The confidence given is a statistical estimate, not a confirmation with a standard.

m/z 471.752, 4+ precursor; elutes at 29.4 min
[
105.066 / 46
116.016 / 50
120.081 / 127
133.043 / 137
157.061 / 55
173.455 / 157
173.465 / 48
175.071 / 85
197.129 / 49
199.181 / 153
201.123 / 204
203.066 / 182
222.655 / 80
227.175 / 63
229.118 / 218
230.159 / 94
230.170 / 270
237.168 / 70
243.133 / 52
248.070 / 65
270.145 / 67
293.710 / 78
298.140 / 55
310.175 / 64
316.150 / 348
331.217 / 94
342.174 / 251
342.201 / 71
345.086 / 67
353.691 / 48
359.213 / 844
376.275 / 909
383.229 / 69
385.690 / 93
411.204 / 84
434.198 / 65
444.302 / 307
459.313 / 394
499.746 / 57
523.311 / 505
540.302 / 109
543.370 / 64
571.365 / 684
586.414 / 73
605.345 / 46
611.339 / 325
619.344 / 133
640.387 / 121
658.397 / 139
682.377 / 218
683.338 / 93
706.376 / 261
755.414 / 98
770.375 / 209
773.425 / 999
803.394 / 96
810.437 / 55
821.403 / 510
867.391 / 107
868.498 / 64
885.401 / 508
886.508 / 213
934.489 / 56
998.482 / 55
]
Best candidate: [TMT6plex]-EIVSDLIDSC[Carbamidomethyl]M[Oxidation]K[TMT6plex] (prob. 99%)
Monoisotopic mass: 1882.9786 Da
Share of listed intensity explained: 82%
Bonds covered: 10 of 11
Source protein: A-kinase anchor protein 4 (AKAP4, Q5JQC9)
Residues: 377-388
Species: Homo sapiens
Observed mass: 1882.979 Da
Marked peaks: y1 (376.275); y2 (523.311); y3 (683.338); y3^2 (342.174); y4 (770.375); y4^2 (385.690); y5 (885.401); y6 (998.482); y6^2 (499.746); b1 (359.213); b3 (571.365); b4 (658.397); b5 (773.425); b6 (886.508); y2-CH4SO (459.313); y3-CH4SO (619.344); y3-CH4SO^2 (310.175); y4-CH4SO (706.376); y4-CH4SO^2 (353.691); y5-CH4SO (821.403); y5-H2O (867.391); y5-H2O^2 (434.198); y6-CH4SO (934.489); b4-H2O (640.387); b5-H2O (755.414); b6-H2O (868.498); a1 (331.217); a2 (444.302); a3 (543.370); int(SD-CO) (175.071); int(LI-CO) (199.181); int(DL-CO) (201.123); int(SD) (203.066); int(LI) (227.175); int(DL) (229.118); int(SC[Carbamidomethyl]) (248.070); int(SDL-H2O) (298.140); int(SDL) (316.150); int(DLI) (342.201); C(cam) immonium (133.043); intact tag (230.170)

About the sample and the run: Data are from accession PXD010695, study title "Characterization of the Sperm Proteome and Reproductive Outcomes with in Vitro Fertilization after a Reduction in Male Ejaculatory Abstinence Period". Species sampled: Homo sapiens. The sample: material: sperm from semen; clinical group: normal. Protease used: trypsin. Mass spectrometer: Orbitrap Fusion. Fragmentation method: HCD.